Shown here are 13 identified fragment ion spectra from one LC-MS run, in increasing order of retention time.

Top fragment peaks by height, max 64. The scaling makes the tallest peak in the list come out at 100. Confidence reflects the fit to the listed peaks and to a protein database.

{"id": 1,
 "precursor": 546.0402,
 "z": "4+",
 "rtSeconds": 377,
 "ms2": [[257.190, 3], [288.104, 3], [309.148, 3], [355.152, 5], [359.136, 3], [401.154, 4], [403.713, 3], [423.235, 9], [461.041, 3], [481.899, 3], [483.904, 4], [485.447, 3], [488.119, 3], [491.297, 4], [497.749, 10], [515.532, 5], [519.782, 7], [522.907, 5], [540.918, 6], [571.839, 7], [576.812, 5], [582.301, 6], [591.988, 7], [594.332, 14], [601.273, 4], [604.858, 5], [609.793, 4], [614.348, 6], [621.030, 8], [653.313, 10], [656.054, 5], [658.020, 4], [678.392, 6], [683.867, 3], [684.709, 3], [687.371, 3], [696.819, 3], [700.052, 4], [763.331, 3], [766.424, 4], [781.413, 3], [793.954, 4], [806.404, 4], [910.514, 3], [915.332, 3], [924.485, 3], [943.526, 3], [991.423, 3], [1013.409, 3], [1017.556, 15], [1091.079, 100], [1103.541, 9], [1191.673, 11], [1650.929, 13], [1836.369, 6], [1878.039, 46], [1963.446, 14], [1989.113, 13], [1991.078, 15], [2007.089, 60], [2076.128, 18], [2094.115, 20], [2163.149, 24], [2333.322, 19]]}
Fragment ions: 423.24: y_3 +TRF, 653.31: y_5 +TE, 781.41: y_6 +K, 1650.93: y_14, 1878.04: y_16 +QV, 2007.09: y_17 +E, 2094.12: y_18 +S, 1989.11: y_17-H2O, 2076.13: y_18-H2O, 1091.08: precursor++
Proposed sequence: SSEQVSRKKAKGNKTETRF - 90%
Mods: none | Error: -15.8 ppm | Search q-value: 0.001 | From protein: RNA-binding protein 28 (RBM28, Q9NW13) | Residues: 712-730

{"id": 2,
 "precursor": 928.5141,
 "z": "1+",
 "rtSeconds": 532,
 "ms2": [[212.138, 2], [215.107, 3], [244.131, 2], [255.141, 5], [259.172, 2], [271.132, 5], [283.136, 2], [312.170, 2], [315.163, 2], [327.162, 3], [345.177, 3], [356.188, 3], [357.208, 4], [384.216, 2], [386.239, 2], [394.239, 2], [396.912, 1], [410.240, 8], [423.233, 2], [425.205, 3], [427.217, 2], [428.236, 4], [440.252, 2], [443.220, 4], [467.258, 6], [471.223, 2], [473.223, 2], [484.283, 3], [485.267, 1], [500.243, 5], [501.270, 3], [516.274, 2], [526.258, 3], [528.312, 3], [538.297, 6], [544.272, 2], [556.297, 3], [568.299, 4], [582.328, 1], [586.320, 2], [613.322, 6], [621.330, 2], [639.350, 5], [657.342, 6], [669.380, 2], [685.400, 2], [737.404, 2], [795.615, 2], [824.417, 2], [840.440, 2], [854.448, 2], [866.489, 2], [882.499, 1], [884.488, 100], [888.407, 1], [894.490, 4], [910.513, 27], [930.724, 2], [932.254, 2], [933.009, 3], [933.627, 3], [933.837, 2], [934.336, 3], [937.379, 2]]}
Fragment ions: 501.27: y_5, 685.40: y_7 +AI, 244.13: b_3 +TAA, 315.16: b_4 +A, 428.24: b_5 +I, 485.27: b_6 +G, 556.30: b_7 +A, 657.34: b_8 +T, 410.24: b_5-H2O, 467.26: b_6-H2O, 538.30: b_7-H2O, 639.35: b_8-H2O, 528.31: a_7, 910.51: precursor-H2O, 327.16: int GATP
Proposed sequence: TAAAIGATPR - 99%
Mods: none | Error: -7.5 ppm | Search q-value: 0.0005 | From protein: Nuclear mitotic apparatus protein 1 (NUMA1, Q14980) | Residues: 2099-2108

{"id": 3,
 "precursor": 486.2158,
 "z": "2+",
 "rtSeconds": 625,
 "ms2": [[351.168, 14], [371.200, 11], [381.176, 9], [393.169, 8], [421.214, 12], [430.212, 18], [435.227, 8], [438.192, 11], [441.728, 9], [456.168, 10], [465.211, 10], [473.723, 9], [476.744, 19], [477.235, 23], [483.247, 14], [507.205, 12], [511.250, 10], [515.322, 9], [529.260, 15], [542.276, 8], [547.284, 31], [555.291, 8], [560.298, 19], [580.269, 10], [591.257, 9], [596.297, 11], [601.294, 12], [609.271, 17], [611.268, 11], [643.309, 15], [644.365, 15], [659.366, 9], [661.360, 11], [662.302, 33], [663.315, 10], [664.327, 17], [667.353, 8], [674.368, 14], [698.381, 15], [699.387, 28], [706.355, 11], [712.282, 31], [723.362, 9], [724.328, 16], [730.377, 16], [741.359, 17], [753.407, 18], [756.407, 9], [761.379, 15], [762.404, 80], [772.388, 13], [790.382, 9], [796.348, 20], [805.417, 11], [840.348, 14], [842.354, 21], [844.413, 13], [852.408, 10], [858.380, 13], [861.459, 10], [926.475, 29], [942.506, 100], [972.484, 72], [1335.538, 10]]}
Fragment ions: 507.21: y_5, 351.17: b_3 +NHV, 465.21: b_4 +N, 609.27: b_6 +SG, 712.28: b_7 +C, 840.35: b_8 +Q, 591.26: b_6-H2O, 477.24: precursor-H2O++
Proposed sequence: NHVNSGCQL - 90%
Mods: none | Error: -12.4 ppm | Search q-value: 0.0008 | From protein: Transcription factor Jun (JUN, P05412) | Residues: 314-322

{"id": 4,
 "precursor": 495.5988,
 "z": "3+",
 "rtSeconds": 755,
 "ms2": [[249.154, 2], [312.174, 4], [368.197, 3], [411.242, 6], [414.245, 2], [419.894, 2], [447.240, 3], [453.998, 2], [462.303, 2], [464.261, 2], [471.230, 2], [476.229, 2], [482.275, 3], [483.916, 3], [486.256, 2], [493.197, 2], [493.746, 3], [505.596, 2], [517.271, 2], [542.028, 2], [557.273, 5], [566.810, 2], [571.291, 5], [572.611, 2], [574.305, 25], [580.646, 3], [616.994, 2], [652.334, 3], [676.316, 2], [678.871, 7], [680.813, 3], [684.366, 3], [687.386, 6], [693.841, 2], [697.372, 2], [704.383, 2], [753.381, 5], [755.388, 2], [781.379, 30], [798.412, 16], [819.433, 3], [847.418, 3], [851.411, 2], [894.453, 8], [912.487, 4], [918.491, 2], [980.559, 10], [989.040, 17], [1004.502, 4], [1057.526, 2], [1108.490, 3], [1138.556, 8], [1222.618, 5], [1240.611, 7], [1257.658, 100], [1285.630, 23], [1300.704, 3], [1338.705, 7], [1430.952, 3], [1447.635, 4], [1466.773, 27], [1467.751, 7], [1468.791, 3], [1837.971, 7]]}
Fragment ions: 312.17: y_2 +HR, 411.24: y_3 +V, 574.31: y_4 +Y, 687.39: y_5 +I, 1004.50: y_8 +TSE, 1257.66: y_10 +PR, 419.89: y_10+++, 678.87: y_11++ +V, 798.41: b_7, 557.27: y_4-NH3, 493.75: y_8-H2O++, 1338.71: y_11-H2O, 464.26: b_4-NH3, 652.33: b_6-NH3, 781.38: b_7-NH3, 894.45: b_8-NH3, 447.24: b_8-H2O++, 1057.53: b_9-NH3, 684.37: int PRTSEI
Proposed sequence: QVPRTSEIYVHR - 99%
Mods: none | Error: -10.1 ppm | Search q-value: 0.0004 | From protein: ATP-dependent RNA helicase DDX24 (DDX24, Q9GZR7) | Residues: 663-674

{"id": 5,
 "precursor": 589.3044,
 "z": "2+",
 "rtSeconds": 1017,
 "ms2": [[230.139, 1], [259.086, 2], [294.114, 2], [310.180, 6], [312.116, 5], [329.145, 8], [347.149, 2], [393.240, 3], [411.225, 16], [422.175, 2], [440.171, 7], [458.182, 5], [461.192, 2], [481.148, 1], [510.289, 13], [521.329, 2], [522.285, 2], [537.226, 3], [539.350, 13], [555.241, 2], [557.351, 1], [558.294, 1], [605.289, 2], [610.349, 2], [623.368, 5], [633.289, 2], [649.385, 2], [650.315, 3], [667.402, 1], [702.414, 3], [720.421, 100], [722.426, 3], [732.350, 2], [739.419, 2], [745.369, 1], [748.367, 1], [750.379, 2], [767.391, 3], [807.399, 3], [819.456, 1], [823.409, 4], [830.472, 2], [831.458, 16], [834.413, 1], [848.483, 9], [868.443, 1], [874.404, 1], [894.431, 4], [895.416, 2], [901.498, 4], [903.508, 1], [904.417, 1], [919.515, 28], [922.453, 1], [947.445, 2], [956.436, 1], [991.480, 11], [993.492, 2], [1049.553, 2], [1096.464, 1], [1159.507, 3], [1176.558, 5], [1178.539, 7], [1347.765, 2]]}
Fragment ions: 310.18: y_2 +KY, 411.23: y_3 +T, 510.29: y_4 +V, 623.37: y_5 +I, 720.42: y_6 +P, 848.48: y_7 +Q, 919.52: y_8 +A, 259.09: b_2 +EE, 458.18: b_4 +AQ, 555.24: b_5 +P, 767.39: b_7 +IV, 868.44: b_8 +T, 702.41: y_6-H2O, 830.47: y_7-H2O, 831.46: y_7-NH3, 901.50: y_8-H2O, 312.12: b_3-H2O, 440.17: b_4-H2O, 537.23: b_5-H2O, 650.32: b_6-H2O, 750.38: b_7-NH3, 329.15: int EAQ, 539.35: int PIVTK
Proposed sequence: EEAQPIVTKY - 99%
Mods: none | Error: -7.1 ppm | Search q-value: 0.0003 | From protein: Heterogeneous nuclear ribonucleoprotein U-like protein 2 (HNRNPUL2, Q1KMD3) | Residues: 616-625

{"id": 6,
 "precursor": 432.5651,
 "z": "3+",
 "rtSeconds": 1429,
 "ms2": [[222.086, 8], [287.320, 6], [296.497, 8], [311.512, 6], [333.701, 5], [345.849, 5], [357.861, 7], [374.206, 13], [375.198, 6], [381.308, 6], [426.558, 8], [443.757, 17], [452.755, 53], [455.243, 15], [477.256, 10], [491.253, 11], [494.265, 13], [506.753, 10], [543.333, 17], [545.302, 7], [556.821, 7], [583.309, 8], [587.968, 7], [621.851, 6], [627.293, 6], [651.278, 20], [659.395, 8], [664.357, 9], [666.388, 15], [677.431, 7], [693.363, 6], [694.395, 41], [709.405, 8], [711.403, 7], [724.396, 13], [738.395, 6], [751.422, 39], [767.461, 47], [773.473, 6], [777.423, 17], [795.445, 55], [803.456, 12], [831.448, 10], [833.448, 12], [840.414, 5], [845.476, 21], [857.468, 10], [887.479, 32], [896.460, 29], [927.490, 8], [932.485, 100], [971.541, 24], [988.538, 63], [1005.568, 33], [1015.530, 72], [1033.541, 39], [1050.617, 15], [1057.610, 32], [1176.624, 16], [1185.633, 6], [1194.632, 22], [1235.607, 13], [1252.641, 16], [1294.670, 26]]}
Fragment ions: 857.47: y_7, 1057.61: y_9 +SL, 1194.63: y_10 +H, 795.45: b_7, 932.49: b_8 +H, 1033.54: b_9 +T, 840.41: y_7-NH3, 477.26: y_8-NH3++, 1176.62: y_10-H2O, 664.36: b_6-H2O, 777.42: b_7-H2O, 1015.53: b_9-H2O, 426.56: precursor-H2O+++
Proposed sequence: THSLSRLHTML - 98%
Mods: none | Error: -6.3 ppm | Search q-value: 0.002 | From protein: Retinoblastoma-like protein 2 (RBL2, Q08999) | Residues: 423-433

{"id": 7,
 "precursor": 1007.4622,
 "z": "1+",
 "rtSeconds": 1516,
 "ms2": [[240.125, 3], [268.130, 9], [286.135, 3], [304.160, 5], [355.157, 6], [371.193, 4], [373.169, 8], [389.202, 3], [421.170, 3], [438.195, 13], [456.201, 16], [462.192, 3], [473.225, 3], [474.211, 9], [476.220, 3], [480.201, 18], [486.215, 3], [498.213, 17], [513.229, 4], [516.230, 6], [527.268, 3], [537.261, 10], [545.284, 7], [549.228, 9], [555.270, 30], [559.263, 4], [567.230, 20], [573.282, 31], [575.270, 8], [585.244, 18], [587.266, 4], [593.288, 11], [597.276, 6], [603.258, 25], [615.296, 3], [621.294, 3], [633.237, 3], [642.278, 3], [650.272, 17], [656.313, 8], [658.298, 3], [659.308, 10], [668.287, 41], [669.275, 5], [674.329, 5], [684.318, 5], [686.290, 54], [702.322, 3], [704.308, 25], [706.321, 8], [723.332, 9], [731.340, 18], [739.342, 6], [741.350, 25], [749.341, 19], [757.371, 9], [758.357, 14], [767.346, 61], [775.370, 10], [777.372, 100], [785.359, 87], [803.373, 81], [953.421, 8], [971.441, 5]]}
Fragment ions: 304.16: y_2 +VW, 593.29: y_5 +TST, 777.37: y_7 +PS, 516.23: b_5, 603.26: b_6 +S, 704.31: b_7 +T, 803.37: b_8 +V, 498.21: b_5-H2O, 585.24: b_6-H2O, 686.29: b_7-H2O, 785.36: b_8-H2O, 575.27: a_6, 775.37: a_8, 268.13: int TPS-H2O, 286.14: int TPS, 373.17: int PSTS, 389.20: int TSTV, 474.21: int PSTST, 573.28: int PSTSTV
Proposed sequence: ETPSTSTVW - 99%
Mods: none | Error: -5.8 ppm | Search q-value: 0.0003 | From protein: S1 RNA-binding domain-containing protein 1 (SRBD1, Q8N5C6) | Residues: 153-161

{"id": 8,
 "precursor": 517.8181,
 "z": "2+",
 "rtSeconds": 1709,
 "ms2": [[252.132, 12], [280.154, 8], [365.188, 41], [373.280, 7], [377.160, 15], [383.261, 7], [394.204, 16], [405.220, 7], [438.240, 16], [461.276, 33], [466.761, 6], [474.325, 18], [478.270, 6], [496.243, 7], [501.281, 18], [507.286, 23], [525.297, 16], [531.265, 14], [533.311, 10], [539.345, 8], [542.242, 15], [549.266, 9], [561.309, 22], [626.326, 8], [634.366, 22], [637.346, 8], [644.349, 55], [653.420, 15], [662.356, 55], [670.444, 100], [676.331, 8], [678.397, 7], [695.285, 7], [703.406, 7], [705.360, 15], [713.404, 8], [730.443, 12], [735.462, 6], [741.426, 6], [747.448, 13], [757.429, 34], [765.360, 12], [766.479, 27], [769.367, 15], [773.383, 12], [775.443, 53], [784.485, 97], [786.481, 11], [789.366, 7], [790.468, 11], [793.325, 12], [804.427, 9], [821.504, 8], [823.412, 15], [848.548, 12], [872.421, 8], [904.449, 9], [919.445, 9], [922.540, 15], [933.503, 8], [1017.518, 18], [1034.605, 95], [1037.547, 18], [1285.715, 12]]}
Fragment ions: 373.28: y_3 +LKL, 474.33: y_4 +T, 670.44: y_6 +PV, 784.49: y_7 +N, 461.28: y_8++ +H, 365.19: b_3 +LHN, 561.31: b_5 +PV, 662.36: b_6 +T, 775.44: b_7 +L, 653.42: y_6-NH3, 766.48: y_7-H2O, 644.35: b_6-H2O, 757.43: b_7-H2O, 533.31: a_5, 634.37: a_6, 747.45: a_7, 539.35: int PVTLK
Proposed sequence: LHNPVTLKL - 99%
Mods: none | Error: -6.5 ppm | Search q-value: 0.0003 | From protein: Probable ATP-dependent RNA helicase DDX56 (DDX56, Q9NY93) | Residues: 212-220

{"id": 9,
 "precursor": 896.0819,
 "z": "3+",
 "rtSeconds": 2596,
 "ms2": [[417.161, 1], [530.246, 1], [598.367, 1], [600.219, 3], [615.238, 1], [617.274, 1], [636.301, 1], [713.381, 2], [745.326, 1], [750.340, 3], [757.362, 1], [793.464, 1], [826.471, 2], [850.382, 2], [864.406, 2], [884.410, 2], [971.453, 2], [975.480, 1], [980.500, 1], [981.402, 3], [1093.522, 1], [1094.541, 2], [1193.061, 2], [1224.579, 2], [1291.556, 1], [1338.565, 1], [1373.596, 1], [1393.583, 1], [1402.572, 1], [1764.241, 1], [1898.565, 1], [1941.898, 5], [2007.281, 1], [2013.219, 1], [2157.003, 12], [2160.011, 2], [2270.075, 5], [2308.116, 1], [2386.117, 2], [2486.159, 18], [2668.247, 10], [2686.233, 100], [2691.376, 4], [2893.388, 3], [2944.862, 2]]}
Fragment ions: 850.38: y_8, 981.40: y_9 +M, 1941.90: y_17, 971.45: y_17++, 2157.00: y_19 +SQ, 2270.08: y_20 +L, 1193.06: y_21++ +D, 2486.16: y_22 +T, 417.16: b_4, 530.25: b_5 +L, 617.27: b_6 +S, 745.33: b_7 +Q, 884.41: b_9-NH3, 2686.23: precursor
Proposed sequence: AETDLSQGVARWYDLMDNKDKGSS - 90%
Mods: none | Error: -3.8 ppm | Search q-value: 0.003 | From protein: Extended synaptotagmin-1 (ESYT1, Q9BSJ8) | Residues: 1081-1104

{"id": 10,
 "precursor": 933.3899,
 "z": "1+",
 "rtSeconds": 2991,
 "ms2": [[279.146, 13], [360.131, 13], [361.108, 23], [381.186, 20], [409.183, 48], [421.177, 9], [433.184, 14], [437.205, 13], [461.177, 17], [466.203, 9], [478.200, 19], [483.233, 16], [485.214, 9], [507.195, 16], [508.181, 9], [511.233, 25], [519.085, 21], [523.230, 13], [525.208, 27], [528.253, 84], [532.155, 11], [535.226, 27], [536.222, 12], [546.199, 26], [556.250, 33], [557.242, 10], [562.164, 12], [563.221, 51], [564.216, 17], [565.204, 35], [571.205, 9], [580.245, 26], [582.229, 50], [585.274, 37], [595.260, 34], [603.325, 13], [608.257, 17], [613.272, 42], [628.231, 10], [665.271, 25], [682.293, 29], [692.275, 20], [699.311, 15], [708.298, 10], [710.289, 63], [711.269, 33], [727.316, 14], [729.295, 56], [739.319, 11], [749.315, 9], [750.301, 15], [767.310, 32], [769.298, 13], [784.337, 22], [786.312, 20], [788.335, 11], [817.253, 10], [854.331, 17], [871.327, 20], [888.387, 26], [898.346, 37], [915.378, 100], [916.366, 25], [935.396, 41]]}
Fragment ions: 525.21: y_5, 582.23: y_6 +G, 729.30: y_7 +F, 786.31: y_8 +G, 409.18: b_4, 556.25: b_5 +F, 613.27: b_6 +G, 727.32: b_7 +N, 784.34: b_8 +G, 360.13: y_4-H2O, 508.18: y_5-NH3, 565.20: y_6-NH3, 769.30: y_8-NH3, 595.26: b_6-H2O, 710.29: b_7-NH3, 767.31: b_8-NH3, 381.19: a_4, 528.25: a_5, 585.27: a_6, 699.31: a_7, 915.38: precursor-H2O, 916.37: precursor-NH3
Proposed sequence: FGFGFGNGM - 99%
Mods: none | Error: -2.6 ppm | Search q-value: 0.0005 | From protein: A-kinase anchor protein 8-like (AKAP8L, Q9ULX6) | Residues: 248-256

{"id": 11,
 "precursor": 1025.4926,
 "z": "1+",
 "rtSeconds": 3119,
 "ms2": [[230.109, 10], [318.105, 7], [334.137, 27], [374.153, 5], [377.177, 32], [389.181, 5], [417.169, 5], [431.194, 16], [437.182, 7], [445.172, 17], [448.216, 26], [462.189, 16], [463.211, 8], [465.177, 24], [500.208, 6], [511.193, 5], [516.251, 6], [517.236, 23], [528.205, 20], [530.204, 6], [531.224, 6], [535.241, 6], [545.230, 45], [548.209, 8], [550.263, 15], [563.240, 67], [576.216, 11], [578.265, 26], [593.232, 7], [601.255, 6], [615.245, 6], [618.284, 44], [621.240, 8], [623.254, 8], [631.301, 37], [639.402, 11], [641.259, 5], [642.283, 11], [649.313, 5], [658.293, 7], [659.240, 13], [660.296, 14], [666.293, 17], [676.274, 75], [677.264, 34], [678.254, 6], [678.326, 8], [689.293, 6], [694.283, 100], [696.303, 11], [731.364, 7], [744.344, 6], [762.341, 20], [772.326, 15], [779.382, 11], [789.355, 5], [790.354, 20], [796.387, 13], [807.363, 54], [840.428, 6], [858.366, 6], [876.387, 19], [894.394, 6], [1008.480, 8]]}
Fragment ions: 578.27: y_5, 649.31: y_6 +A, 796.39: y_7 +F, 230.11: b_2 +TQ, 377.18: b_3 +F, 448.22: b_4 +A, 563.24: b_5 +D, 694.28: b_6 +M, 807.36: b_7 +I, 894.39: b_8 +S, 631.30: y_6-H2O, 431.19: b_4-NH3, 545.23: b_5-H2O, 676.27: b_6-H2O, 677.26: b_6-NH3, 789.36: b_7-H2O, 790.35: b_7-NH3, 876.39: b_8-H2O, 535.24: a_5, 666.29: a_6, 1008.48: precursor-NH3, 318.11: int ADM, 334.14: int FAD, 462.19: int QFAD, 465.18: int FADM
Proposed sequence: TQFADMISL - 99%
Mods: none | Error: -4.5 ppm | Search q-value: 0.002 | From protein: Desmoplakin (DSP, P15924) | Residues: 2555-2563

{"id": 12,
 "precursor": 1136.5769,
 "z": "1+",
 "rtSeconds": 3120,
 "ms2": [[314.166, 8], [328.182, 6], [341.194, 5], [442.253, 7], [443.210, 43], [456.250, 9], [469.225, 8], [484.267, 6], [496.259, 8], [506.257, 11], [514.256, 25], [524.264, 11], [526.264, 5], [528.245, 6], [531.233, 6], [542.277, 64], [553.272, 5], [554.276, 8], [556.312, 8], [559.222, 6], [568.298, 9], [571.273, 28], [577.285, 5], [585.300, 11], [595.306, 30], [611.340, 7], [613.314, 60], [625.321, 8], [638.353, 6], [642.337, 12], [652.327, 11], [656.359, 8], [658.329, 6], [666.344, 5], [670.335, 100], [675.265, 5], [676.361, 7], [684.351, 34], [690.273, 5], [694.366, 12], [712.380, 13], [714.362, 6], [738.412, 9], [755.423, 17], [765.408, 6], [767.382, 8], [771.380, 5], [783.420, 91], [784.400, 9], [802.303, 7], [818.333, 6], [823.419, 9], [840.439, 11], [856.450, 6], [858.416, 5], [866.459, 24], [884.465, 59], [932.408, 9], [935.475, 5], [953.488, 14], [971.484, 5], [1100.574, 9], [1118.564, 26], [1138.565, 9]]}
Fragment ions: 524.26: y_5, 595.31: y_6 +A, 694.37: y_7 +V, 823.42: y_8 +E, 314.17: b_3 +DVV, 443.21: b_4 +E, 542.28: b_5 +V, 613.31: b_6 +A, 670.34: b_7 +G, 783.42: b_8 +L, 884.47: b_9 +T, 971.48: b_10 +S, 506.26: y_5-H2O, 577.29: y_6-H2O, 676.36: y_7-H2O, 652.33: b_7-H2O, 765.41: b_8-H2O, 866.46: b_9-H2O, 953.49: b_10-H2O, 642.34: a_7, 755.42: a_8, 1118.56: precursor-H2O, 328.18: int VVE
Proposed sequence: DVVEVAGLTSF - 99%
Mods: none | Error: -5.7 ppm | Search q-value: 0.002 | From protein: Sperm-associated antigen 7 (SPAG7, O75391) | Residues: 83-93

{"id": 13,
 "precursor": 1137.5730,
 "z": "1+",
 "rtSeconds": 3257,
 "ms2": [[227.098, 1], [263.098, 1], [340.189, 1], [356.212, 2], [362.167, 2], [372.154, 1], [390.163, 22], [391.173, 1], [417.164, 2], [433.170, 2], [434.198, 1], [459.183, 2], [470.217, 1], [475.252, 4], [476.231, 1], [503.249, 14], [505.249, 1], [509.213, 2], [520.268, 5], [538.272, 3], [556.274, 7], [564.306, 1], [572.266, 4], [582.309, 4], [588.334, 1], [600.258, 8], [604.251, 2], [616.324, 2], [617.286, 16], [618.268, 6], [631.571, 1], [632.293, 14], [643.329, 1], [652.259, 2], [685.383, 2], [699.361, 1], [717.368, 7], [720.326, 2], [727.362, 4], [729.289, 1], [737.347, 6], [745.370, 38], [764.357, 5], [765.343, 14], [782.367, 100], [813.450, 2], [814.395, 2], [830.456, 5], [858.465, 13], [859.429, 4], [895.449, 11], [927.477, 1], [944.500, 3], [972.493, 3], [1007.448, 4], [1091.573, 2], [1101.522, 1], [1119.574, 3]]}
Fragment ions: 556.27: y_4, 782.37: y_6 +PE, 895.45: y_7 +I, 356.21: b_3 +ELI, 582.31: b_5 +PE, 745.37: b_6 +Y, 858.47: b_7 +L, 972.49: b_8 +N, 764.36: y_6-H2O, 765.34: y_6-NH3, 564.31: b_5-H2O, 727.36: b_6-H2O, 717.37: a_6, 830.46: a_7, 944.50: a_8, 1119.57: precursor-H2O, 227.10: int PE, 340.19: int IPE, 372.15: int PEY-H2O, 390.16: int PEY, 503.25: int IPEY, 617.29: int PEYLN, 391.17: int PEY iso1
Proposed sequence: ELIPEYLNF - 99%
Mods: none | Error: -8.5 ppm | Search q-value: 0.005

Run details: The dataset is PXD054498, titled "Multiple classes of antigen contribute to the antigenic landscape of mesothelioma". The analysed material came from Homo sapiens. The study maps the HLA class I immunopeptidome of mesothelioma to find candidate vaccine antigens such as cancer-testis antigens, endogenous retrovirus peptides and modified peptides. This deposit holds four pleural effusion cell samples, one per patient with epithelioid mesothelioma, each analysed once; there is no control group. Sample conditions: material: pleural effusion cells; clinical group: epithelioid malignant pleural mesothelioma; extract: HLA class I peptides (W6/32 immunoprecipitation). These peptides were analyzed without prior protease digestion. Instrument: Bruker Daltonics timsTOF series.